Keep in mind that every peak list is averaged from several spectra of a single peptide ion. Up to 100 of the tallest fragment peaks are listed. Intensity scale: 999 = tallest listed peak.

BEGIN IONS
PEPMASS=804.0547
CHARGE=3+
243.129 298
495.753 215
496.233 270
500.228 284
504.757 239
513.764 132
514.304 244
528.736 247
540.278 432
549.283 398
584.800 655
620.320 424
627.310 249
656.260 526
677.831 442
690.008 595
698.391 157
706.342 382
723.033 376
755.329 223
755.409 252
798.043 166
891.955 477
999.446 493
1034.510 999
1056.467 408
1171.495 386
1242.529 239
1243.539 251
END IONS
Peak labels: 496.233 = y4, 500.228 = y8 2+, 504.757 = b10-H2O 2+, 513.764 = b10 2+, 514.304 = b4, 528.736 = y9 2+, 540.278 = b11-H2O 2+, 549.283 = b11 2+, 584.800 = b12 2+, 620.320 = b13 2+, 656.260 = y5, 677.831 = b14 2+, 698.391 = b6, 706.342 = b15 2+, 755.329 = y6, 755.409 = b7, 798.043 = parent-H2O 3+, 999.446 = y8, 1056.467 = y9, 1171.495 = y10, 1242.529 = y11, 1243.539 = y11 13C
Peptide: IRPFPSGPSSAAADGPFVC(cam)SFDK
Confidence: 99%
Alternatives: none in contention
Calculated mass: 2409.1423 Da

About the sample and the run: Sample species: Zea mays. Note that fragmentation was by CID.